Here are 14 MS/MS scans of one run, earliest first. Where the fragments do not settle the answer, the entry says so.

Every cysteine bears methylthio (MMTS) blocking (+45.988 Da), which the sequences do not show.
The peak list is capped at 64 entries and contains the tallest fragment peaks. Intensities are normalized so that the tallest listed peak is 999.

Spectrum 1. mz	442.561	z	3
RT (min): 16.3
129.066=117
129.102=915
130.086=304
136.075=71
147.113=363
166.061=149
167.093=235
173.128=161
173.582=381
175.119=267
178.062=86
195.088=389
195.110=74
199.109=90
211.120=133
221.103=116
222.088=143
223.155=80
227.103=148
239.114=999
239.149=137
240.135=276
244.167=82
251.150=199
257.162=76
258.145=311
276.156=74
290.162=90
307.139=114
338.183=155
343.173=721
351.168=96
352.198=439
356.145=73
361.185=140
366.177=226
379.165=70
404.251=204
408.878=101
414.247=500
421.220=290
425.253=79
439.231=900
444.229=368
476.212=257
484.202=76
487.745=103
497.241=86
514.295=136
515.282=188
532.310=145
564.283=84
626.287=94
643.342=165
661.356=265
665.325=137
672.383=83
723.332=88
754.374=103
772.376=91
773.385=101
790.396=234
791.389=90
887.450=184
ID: THLSPEEQKEK (0.99)
Chemical formula: C56H92N16O21
Cleavages seen: 10 of 10
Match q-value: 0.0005
Cleavage: one end was not made by the enzyme
Annotated peaks:
mz,ion
129.10,y1-H2O+
130.09,y1-NH3+
147.11,y1+
199.11,PE-CO internal
211.12,a2+
221.10,b2-H2O+
223.16,HL-CO internal
227.10,PE internal
239.11,b2+
251.15,HL internal
257.16,QK internal
258.15,y2-H2O+
276.16,y2+
338.18,HLS internal
352.20,b3+
356.15,PEE internal
404.25,y3+
408.88,y10+++
421.22,b4-H2O+
439.23,b4+
444.23,y7++
484.20,PEEQ internal
487.75,y8++
514.30,y4-H2O+
515.28,y4-NH3+
532.31,y4+
643.34,y5-H2O+
661.36,y5+
665.33,b6+
790.40,y6+
887.45,y7+

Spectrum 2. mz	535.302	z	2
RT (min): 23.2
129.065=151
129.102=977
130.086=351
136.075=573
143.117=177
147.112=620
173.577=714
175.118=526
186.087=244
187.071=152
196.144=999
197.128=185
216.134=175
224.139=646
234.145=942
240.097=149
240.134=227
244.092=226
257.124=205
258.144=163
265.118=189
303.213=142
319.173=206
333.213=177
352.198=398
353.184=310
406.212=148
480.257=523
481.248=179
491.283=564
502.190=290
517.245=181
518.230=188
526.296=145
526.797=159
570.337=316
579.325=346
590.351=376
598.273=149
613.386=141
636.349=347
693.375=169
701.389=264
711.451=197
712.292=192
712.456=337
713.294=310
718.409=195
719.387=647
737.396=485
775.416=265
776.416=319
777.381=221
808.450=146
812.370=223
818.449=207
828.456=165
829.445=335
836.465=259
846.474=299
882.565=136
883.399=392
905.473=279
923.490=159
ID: unassigned

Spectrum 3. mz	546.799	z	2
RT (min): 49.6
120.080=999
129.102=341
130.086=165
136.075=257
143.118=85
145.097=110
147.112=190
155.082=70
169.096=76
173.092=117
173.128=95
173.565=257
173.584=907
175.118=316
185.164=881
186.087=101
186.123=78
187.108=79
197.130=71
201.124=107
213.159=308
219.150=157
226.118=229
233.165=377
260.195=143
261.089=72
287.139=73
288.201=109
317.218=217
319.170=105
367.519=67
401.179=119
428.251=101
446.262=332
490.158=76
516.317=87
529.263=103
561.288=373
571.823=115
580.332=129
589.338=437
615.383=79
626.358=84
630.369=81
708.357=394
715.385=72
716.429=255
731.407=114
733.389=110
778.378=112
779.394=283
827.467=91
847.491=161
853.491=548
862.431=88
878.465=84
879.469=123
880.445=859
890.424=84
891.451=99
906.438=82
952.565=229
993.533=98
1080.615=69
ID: VITAFN[Deamidated]EGLK (0.99)
Chemical formula: C50H81N11O16
Cleavages seen: 9 of 9
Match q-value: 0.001
Annotated peaks:
mz,ion
120.08,imm(F)
129.10,y1-H2O+
130.09,y1-NH3+
145.10,TA-CO internal
147.11,y1+
155.08,TA-H2O internal
173.09,TA internal
185.16,a2+
213.16,b2+
260.20,y2+
317.22,y3+
428.25,y4-H2O+
446.26,y4+
561.29,y5+
708.36,y6+
779.39,y7+
862.43,y8-H2O+
880.45,y8+
993.53,y9+

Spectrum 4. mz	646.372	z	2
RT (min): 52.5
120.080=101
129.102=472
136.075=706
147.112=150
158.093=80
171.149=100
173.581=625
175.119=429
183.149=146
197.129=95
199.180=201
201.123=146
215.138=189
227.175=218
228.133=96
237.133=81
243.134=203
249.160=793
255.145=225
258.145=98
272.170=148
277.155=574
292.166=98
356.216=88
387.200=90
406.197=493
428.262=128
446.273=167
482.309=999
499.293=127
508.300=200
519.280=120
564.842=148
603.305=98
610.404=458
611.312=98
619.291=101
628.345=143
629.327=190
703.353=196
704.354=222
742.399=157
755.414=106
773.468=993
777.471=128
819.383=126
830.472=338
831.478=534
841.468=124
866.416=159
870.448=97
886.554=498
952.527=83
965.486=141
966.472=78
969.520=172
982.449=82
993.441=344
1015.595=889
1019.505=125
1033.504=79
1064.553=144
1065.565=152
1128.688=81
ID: YLELYKPLPR (0.99)
Chemical formula: C63H98N14O15
Cleavages seen: 8 of 9
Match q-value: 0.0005
Cleavage: one end was not made by the enzyme
Annotated peaks:
mz,ion
136.08,imm(Y)
158.09,y1-NH3+
175.12,y1+
215.14,LE-CO internal
243.13,LE internal
249.16,a2+
255.15,y2-NH3+
272.17,y2+
277.16,b2+
292.17,YK internal
356.22,LEL internal
406.20,b3+
482.31,y4+
499.29,y8-H2O++
508.30,y8++
519.28,b4+
564.84,y9++
610.40,y5+
773.47,y6+
886.55,y7+
1015.60,y8+
1128.69,y9+

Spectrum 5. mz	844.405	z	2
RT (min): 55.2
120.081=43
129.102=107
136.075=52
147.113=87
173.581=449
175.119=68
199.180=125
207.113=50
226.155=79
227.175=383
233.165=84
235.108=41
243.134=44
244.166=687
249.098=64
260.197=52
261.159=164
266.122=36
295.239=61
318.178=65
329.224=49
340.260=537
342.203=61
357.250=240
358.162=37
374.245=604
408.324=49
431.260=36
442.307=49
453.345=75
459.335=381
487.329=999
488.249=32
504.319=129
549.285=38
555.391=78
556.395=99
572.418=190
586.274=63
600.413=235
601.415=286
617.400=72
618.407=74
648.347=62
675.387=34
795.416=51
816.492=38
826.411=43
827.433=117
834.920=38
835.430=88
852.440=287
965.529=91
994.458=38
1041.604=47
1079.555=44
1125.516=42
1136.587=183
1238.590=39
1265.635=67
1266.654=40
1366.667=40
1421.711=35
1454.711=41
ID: YASTEGNIGFVNYPR (0.90)
Chemical formula: C76H110N20O24
Cleavages seen: 11 of 14
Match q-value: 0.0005
Cleavage: one end was not made by the enzyme
Annotated peaks:
mz,ion
120.08,imm(F)
136.08,imm(Y)
175.12,y1+
207.11,a2+
235.11,b2+
549.29,y4+
648.35,y5+
795.42,y6+
852.44,y7+
965.53,y8+
1079.56,y9+
1136.59,y10+
1265.64,y11+
1366.67,y12+

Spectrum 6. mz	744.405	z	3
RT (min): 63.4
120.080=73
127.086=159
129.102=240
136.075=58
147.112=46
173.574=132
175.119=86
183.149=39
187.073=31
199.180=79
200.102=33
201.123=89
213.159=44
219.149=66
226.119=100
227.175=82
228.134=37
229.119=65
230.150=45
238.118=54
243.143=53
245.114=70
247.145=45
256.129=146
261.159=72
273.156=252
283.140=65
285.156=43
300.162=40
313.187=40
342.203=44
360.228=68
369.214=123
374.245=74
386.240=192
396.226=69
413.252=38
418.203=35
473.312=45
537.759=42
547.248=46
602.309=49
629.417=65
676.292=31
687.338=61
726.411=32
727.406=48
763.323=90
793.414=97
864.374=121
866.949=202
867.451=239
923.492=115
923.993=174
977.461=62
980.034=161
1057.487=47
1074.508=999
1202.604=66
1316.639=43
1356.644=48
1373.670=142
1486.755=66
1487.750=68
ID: TK[Carbamyl]LIFVLGNKPLTSEENER (0.60); else [Carbamyl]-TKLIFVLGNKPLTSEENER (0.30)
Annotated peaks for the leading candidate:
mz,ion
120.08,imm(F)
175.12,y1+
199.18,LI-CO internal
213.16,VL internal
219.15,FV-CO internal
227.18,LI internal
243.14,NK internal
247.15,FV internal
256.13,b2-NH3+
261.16,IF internal
273.16,b2+
285.16,LGN internal
360.23,IFV internal
369.21,b3-NH3+
374.25,LIF internal
386.24,b3+
413.25,LGNK internal
418.20,y3+
473.31,LIFV internal
537.76,y9++
547.25,y4+
676.29,y5+
687.34,y12++
763.32,y6+
793.41,y14++
864.37,y7+
866.95,y15++
867.45,y15++ isotope
923.49,y16++
923.99,y16++ isotope
977.46,y8+
980.03,y17++
1057.49,y9-NH3+
1074.51,y9+
1202.60,y10+
1316.64,y11+
1356.64,y12-NH3+
1373.67,y12+
1486.76,y13+
1487.75,y13+ isotope

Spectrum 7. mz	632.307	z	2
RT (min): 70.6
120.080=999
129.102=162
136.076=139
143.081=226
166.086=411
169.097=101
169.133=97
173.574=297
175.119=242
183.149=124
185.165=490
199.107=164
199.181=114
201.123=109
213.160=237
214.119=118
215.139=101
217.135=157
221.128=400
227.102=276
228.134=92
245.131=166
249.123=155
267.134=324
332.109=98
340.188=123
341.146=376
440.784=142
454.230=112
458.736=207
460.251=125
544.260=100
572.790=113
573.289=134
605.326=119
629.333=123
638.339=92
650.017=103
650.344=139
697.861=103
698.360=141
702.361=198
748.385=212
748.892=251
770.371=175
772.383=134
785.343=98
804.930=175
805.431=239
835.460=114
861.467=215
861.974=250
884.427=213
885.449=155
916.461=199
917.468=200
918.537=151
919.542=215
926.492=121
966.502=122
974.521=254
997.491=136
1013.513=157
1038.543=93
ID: LVDESPENLTF (0.80); else something unlisted (0.20)
Annotated peaks:
mz,ion
120.08,imm(F)
166.09,y1+
185.17,a2+
213.16,b2+
249.12,y2-H2O+
267.13,y2+
332.11,DES internal
341.15,PEN internal
454.23,PENL internal
544.26,b5+
997.49,b9+

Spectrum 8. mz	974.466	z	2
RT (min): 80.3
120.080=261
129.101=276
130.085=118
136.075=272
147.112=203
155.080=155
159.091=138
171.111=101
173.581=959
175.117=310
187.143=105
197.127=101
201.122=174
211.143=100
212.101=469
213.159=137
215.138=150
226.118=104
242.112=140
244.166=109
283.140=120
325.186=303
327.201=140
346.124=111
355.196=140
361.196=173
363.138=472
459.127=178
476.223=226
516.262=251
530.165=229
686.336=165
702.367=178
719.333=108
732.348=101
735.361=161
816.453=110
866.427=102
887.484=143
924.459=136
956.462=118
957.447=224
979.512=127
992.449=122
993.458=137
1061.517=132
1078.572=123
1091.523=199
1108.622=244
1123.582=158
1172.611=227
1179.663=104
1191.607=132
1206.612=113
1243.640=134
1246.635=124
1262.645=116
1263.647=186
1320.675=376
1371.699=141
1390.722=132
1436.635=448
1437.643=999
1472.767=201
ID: VSPNLPCVVQEGAMVMAR isolated at M+1 (0.65); else VSPN[Deamidated]LPCVVQEGAMVMAR (0.10); else something unlisted (0.25)
Annotated peaks for the leading candidate:
mz,ion
175.12,y1+
735.36,y7+
992.45,y9+
993.46,y9+ isotope
1091.52,y10+
1436.64,y13+
1437.64,y13+ isotope

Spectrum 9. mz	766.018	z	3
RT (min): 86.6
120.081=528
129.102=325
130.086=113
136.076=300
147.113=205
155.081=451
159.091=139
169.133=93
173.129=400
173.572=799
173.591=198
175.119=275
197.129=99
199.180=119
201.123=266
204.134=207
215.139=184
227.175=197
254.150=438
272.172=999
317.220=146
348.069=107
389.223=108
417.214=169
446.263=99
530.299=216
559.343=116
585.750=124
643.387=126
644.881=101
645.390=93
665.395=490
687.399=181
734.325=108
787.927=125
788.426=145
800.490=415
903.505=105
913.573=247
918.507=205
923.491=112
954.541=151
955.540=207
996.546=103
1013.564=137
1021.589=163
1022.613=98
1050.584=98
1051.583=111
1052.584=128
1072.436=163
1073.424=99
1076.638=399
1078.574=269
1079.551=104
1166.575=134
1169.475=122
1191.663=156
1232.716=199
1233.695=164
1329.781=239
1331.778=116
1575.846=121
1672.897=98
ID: LDGNPLTQSSLPPDMYECLR isolated at M+1 (0.55); else something unlisted (0.45)
Annotated peaks:
mz,ion
136.08,imm(Y)
175.12,y1+
201.12,a2+
1072.44,y8+
1169.48,y9+

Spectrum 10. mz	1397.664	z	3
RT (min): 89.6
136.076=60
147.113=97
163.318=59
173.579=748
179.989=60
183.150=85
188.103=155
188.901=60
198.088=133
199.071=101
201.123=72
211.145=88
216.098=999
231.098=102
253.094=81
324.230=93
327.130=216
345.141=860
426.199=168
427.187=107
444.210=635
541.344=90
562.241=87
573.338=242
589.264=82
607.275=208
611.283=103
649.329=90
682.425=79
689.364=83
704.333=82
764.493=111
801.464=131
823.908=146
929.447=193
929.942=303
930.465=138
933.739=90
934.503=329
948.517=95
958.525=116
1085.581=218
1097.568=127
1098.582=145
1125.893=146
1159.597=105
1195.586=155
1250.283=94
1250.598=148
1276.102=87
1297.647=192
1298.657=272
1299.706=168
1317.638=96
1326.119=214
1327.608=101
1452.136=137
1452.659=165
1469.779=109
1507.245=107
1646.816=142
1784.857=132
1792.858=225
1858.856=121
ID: NTEVYPILSSALHDPQYFEQPDSFN[Deamidated]PDHFLDANGALK (0.80); else something unlisted (0.20)
Annotated peaks:
mz,ion
136.08,imm(Y)
147.11,y1+
183.15,PI-CO internal
188.10,a2+
198.09,b2-H2O+
199.07,b2-NH3+
201.12,LS internal
211.15,PI internal
216.10,b2+
231.10,TE internal
253.09,HD internal
324.23,PIL internal
327.13,b3-H2O+
345.14,b3+
426.20,b4-H2O+
427.19,b4-NH3+
444.21,b4+
573.34,y6+
589.26,b5-H2O+
607.28,b5+
649.33,y12++
704.33,b6+
823.91,y15++
929.94,y17++
948.52,y9+
1085.58,y10+
1297.65,y12+
1298.66,y12+ isotope
1326.12,y23++
1452.14,y25++
1792.86,y32++
1858.86,y17+

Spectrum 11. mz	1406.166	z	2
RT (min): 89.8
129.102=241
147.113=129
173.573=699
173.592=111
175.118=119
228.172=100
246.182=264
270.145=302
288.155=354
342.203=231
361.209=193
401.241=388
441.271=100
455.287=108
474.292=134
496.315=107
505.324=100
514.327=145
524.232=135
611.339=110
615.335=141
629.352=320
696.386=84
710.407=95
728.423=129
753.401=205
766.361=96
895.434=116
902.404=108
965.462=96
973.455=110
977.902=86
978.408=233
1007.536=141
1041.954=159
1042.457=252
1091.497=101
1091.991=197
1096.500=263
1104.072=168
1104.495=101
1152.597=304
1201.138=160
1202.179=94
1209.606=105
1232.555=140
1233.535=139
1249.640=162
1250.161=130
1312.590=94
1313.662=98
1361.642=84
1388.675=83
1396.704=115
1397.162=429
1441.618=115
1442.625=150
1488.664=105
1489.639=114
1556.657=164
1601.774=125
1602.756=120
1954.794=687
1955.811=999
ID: SSILLDVKPWDDETDMAQLETCVR isolated at M+1 (0.90)
Chemical formula: C119H192N30O42S3
Cleavages seen: 14 of 23
Annotated peaks:
mz,ion
175.12,y1+
270.15,b3-H2O+
288.16,b3+
342.20,LLD internal
401.24,b4+
441.27,LLDV internal
455.29,ILLD internal
496.32,b5-H2O+
514.33,b5+
524.23,y4+
611.34,b6-H2O+
629.35,b6+
710.41,b7-H2O+
728.42,b7+
766.36,y6+
965.46,y8+
977.90,y16++
978.41,y16++ isotope
1041.95,y17++
1042.46,y17++ isotope
1091.50,y18++
1091.99,y18++ isotope
1096.50,y9+
1312.59,y11+
1397.16,precursor-NH3++
1441.62,y12+
1442.63,y12+ isotope
1556.66,y13+
1954.79,y16+
1955.81,y16+ isotope

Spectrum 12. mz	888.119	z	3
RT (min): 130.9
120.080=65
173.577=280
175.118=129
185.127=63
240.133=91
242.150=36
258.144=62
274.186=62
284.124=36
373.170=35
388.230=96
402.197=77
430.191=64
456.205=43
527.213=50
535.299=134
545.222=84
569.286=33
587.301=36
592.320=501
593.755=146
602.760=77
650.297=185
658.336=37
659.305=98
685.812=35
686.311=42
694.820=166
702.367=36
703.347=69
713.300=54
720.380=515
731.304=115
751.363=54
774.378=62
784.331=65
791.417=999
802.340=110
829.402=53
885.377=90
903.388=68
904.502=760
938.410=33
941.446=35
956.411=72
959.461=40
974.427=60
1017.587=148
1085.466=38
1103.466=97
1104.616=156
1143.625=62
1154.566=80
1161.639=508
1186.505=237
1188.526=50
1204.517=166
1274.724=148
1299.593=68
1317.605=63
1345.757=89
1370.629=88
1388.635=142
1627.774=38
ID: N[Deamidated]GSGLDWATAETLALGSLLAQGFNVR (0.99)
Chemical formula: C117H184N32O39
Cleavages seen: 21 of 25
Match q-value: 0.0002
Annotated peaks:
mz,ion
120.08,imm(F)
175.12,y1+
185.13,LA internal
240.13,SGL-H2O internal
242.15,ALG internal
258.14,SGL internal
274.19,y2+
373.17,SGLD internal
388.23,y3+
402.20,a5+
430.19,b5+
527.21,b6-H2O+
535.30,y4+
545.22,b6+
592.32,y5+
703.35,y6-NH3+
713.30,b7-H2O+
720.38,y6+
731.30,b7+
784.33,b8-H2O+
791.42,y7+
802.34,b8+
885.38,b9-H2O+
903.39,b9+
904.50,y8+
956.41,b10-H2O+
974.43,b10+
1017.59,y9+
1085.47,b11-H2O+
1103.47,b11+
1104.62,y10+
1143.63,y11-H2O+
1161.64,y11+
1186.51,b12-H2O+
1204.52,b12+
1274.72,y12+
1299.59,b13-H2O+
1317.61,b13+
1345.76,y13+
1370.63,b14-H2O+
1388.64,b14+
1627.77,b17-H2O+

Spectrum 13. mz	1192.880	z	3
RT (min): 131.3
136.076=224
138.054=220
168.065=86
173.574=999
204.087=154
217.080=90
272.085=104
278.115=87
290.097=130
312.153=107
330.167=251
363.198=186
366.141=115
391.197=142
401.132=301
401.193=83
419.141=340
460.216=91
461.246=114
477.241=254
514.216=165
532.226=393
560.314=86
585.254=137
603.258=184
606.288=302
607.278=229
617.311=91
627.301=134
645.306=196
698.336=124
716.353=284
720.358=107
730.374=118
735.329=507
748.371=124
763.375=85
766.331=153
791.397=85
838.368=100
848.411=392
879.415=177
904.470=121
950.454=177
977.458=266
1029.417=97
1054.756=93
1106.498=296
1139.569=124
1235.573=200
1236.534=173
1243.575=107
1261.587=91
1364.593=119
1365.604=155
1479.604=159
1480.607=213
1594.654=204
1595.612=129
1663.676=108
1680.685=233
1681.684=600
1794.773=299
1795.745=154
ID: SDSEIIAYALDTLYNIISN[Deamidated]DEEEELEENSTR (0.85); else SDSEIIAYALDTLYNIISNDEEEELEENSTR isolated at M+1 (0.05)
Chemical formula: C151H234N36O64
Cleavages seen: 19 of 30
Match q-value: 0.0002
Annotated peaks for the leading candidate:
mz,ion
136.08,imm(Y)
272.09,b3-H2O+
278.12,YN internal
290.10,b3+
312.15,SEI-H2O internal
330.17,SEI internal
363.20,y3+
391.20,LYN internal
401.13,b4-H2O+
419.14,b4+
460.22,y4-NH3+
477.24,y4+
514.22,b5-H2O+
532.23,b5+
606.29,y5+
627.30,b6-H2O+
645.31,b6+
698.34,b7-H2O+
716.35,b7+
735.33,y6+
848.41,y7+
879.42,b8+
950.45,b9+
977.46,y8+
1106.50,y9+
1261.59,b12-H2O+
1364.59,y11+
1365.60,y11+ isotope
1479.60,y12+
1480.61,y12+ isotope
1594.65,y13+
1663.68,y14-H2O+
1681.68,y14+
1794.77,y15+

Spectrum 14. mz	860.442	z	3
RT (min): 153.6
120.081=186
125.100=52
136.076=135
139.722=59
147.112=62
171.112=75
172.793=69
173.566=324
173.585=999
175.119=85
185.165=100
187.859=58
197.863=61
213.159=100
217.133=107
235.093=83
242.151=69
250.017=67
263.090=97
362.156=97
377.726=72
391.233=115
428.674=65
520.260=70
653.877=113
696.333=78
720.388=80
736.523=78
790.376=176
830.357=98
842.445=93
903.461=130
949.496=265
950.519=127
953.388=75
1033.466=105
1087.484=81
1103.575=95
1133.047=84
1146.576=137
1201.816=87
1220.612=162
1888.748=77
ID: CIVVEEGKEILVGDVGATITDPFK isolated at M+1 (0.90)
Chemical formula: C114H188N26O37S2
Cleavages seen: 8 of 23
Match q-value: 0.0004
Annotated peaks:
mz,ion
120.08,imm(F)
147.11,y1+
235.09,a2+
263.09,b2+
362.16,b3+
391.23,y3+
720.39,y6+
949.50,y9+
1033.47,b9+
1220.61,y12+

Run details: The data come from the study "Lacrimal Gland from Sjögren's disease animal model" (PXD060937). organism=Mus musculus. Sample conditions: material: lacrimal gland; strain: BALB/c; health: healthy control; time: 38 weeks of age; extract: urea lysate, S-Trap tryptic digest. Protein digestion was performed with trypsin. The spectra come from Orbitrap Fusion ETD, and fragmentation was by HCD.